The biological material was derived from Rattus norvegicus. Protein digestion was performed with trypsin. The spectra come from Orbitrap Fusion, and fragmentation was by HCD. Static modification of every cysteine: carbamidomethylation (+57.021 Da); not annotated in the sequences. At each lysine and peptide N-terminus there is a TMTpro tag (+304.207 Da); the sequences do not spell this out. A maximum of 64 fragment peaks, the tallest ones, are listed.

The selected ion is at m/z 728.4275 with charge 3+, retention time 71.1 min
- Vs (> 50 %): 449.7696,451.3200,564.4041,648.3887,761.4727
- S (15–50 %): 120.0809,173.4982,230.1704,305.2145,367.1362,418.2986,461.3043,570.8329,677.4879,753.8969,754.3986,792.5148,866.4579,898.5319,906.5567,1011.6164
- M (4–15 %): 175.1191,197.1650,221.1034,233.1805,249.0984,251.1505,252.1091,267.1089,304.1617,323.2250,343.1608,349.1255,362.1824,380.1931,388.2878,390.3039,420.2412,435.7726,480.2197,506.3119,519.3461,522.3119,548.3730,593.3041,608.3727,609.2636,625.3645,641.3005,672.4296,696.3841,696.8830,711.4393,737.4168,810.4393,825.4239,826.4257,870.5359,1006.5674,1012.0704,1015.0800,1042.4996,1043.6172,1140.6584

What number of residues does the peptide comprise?
It contains 13 residues.

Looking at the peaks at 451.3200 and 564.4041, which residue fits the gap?
The residue matching the gap of 113.0841 is leucine or isoleucine (L/I), residue mass 113.0841.

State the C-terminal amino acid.
K, that is, lysine.

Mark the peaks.
- y1 +K, 451.32
- y2 +I, 564.40
- y3 +L, 677.49
- y4 +D, 792.51
- y5 +N, 906.56
- y6 +H, 1043.62
- y6^2, 522.31
- b1 +L, 418.30
- b2 +T, 519.35
- b3 +E, 648.39
- b4 +L, 761.47
- b5 +H, 898.53
- b5^2, 449.77
- b6 +L, 1011.62
- b6^2, 506.31
- b7 +E, 1140.66
- b7^2, 570.83
- b9^2 +HN, 696.38
- b10^2 +D, 753.90
- b11^2 +L, 810.44
- a1, 390.30
- a5, 870.54
- int(EH-18), 249.10
- int(LH), 251.15
- int(HN), 252.11
- int(EH), 267.11
- int(NDL), 343.16
- int(ELH-18), 362.18
- int(HND), 367.14
- int(ELH), 380.19
- int(HNDL), 480.22
- cleaved tag, 305.21
- b9^2 isotope, 696.88
- b10^2 isotope, 754.40

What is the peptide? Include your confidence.
LTELHLEHNDLIK (0.99)

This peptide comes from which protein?
Leucine-rich repeat transmembrane neuronal protein 1 (Lrrtm1, D4A6D8), residues 211 to 223.

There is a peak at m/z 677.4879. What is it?
m/z 677.4879: y3, the last 3 residues (LIK), charge 1+.

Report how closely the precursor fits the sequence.
The calculated m/z is 728.4275, so the error is 0.0 ppm.